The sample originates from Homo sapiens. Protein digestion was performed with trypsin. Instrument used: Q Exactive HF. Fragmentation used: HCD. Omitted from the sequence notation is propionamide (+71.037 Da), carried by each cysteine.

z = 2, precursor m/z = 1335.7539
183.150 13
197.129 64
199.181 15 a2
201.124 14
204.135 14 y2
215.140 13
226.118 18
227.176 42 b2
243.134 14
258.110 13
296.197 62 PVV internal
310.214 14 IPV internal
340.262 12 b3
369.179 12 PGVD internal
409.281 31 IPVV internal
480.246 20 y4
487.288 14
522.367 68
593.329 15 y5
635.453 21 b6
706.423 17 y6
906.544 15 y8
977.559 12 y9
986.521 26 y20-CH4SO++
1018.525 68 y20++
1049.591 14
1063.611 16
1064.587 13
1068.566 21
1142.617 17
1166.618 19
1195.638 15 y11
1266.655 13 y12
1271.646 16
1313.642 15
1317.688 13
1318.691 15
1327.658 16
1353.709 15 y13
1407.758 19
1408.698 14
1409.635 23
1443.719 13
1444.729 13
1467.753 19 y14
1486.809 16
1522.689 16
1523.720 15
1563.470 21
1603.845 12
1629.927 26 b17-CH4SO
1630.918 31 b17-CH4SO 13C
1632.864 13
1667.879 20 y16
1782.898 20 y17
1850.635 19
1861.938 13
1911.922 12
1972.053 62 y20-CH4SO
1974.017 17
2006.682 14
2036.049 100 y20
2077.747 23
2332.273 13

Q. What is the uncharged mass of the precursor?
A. The m/z less the proton mass (1.00728), all multiplied by 2, is 2669.493 Da.

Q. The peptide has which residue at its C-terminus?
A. Lysine, symbol K.

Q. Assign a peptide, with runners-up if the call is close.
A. LLIPVVPGVDSLNSAM[Oxidation]AASILLFEGK
Confidence in the match: 0.99

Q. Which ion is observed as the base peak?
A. That's y20 at m/z 2036.049, in other words the last 20 residues (PGVDSLNSAMAASILLFEGK), charge 1+.

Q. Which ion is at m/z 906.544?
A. The peak at m/z 906.544 belongs to y8, i.e. the last 8 residues (SILLFEGK), charge 1+.